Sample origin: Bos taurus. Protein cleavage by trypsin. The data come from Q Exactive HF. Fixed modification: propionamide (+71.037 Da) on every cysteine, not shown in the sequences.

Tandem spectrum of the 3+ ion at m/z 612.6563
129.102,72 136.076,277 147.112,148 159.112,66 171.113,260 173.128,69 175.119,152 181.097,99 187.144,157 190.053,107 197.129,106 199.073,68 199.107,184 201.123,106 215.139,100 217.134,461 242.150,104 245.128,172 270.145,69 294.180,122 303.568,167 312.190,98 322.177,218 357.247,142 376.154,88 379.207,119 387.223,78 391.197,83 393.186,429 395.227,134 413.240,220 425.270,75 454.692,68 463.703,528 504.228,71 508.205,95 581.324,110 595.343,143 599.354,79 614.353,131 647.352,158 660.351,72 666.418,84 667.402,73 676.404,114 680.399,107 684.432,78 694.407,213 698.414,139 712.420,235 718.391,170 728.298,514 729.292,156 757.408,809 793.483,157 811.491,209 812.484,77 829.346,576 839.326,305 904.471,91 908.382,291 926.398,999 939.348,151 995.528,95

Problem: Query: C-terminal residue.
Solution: That is arginine (R).

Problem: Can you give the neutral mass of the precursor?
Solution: 1834.947 Da, which is the difference m/z − 1.00728 multiplied by 3.

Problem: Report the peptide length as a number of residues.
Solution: The peptide is 16 residues long.

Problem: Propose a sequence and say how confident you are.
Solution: LPTITSVVVPTGYDW[Dioxidation]R, probability 90%

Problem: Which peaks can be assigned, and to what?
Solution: [(175.12, "y1"), (393.19, "y2"), (728.30, "y5"), (829.35, "y6"), (926.40, "y7"), (463.70, "y7^2+"), (312.19, "b3"), (425.27, "b4"), (712.42, "b7"), (811.49, "b8"), (908.38, "y7-18"), (454.69, "y7-18^2+"), (504.23, "y8-18^2+"), (294.18, "b3-18"), (595.34, "b6-18"), (694.41, "b7-18"), (793.48, "b8-18"), (684.43, "a7"), (171.11, "internal-PT-28"), (181.10, "internal-PT-18"), (187.14, "internal-TI-28"), (197.13, "internal-VP"), (199.11, "internal-PT"), (215.14, "internal-TI"), (387.22, "internal-TSVV"), (413.24, "internal-PTIT"), (136.08, "imm. Y")]